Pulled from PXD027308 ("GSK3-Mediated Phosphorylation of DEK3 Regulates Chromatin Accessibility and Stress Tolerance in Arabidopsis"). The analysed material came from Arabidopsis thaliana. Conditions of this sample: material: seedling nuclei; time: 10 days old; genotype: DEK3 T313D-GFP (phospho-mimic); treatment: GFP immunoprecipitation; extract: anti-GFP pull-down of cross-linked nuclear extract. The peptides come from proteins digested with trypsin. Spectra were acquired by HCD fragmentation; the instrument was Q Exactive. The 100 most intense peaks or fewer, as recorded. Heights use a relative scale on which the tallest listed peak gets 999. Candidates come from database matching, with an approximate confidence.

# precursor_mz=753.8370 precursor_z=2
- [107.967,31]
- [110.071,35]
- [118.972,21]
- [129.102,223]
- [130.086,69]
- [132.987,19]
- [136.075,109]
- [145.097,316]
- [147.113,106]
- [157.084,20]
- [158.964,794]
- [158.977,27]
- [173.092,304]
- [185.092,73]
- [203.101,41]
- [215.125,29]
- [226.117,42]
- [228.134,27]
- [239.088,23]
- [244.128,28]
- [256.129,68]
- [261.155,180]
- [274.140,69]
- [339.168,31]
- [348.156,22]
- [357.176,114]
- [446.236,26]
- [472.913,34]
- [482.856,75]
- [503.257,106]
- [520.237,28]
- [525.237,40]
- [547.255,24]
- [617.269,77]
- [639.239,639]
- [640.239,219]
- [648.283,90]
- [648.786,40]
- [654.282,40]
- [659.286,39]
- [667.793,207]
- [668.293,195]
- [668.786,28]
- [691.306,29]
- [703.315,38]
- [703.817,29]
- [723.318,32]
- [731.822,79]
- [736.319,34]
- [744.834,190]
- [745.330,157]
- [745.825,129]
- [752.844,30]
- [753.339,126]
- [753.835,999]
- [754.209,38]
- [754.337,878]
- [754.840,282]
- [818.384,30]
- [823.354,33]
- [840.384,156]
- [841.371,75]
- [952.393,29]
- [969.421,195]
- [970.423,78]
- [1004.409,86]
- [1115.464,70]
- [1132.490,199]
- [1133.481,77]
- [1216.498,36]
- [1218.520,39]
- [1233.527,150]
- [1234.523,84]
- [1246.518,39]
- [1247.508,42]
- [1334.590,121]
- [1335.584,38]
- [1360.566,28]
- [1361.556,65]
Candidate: TATTYESVEGGQNK plus a sodium ion in place of a proton (+21.982 Da), site not determined
Confidence in the match: probable, 90%
Measured neutral mass: 1505.659 Da
What each peak is:
129.10: y1-H2O
130.09: y1-NH3
136.08: Y immonium
145.10: a2
147.11: y1
173.09: b2
185.09: internal TT-H2O
203.10: internal TT
244.13: y2-NH3
256.13: b3-H2O
261.16: y2
274.14: b3
357.18: b4-H2O
446.24: y4
503.26: y5
520.24: b5-H2O
617.27: y11²⁺
654.28: y6
659.29: y12-NH3²⁺
667.79: y12²⁺
668.29: y12²⁺ isotope
703.32: y13²⁺
703.82: y13²⁺ isotope
736.32: b7-H2O
744.83: precursor-H2O²⁺
745.33: precursor-H2O²⁺ isotope
745.83: precursor-H2O²⁺ 2nd isotope
753.84: precursor²⁺
754.34: precursor²⁺ isotope
754.84: precursor²⁺ 2nd isotope
823.35: y8-NH3
840.38: y8
952.39: y9-NH3
969.42: y9
970.42: y9 isotope
1004.41: b9
1115.46: y10-NH3
1132.49: y10
1216.50: y11-NH3
1218.52: a12
1233.53: y11
1234.52: y11 isotope
1246.52: b12
1334.59: y12
1335.58: y12 isotope
1360.57: b13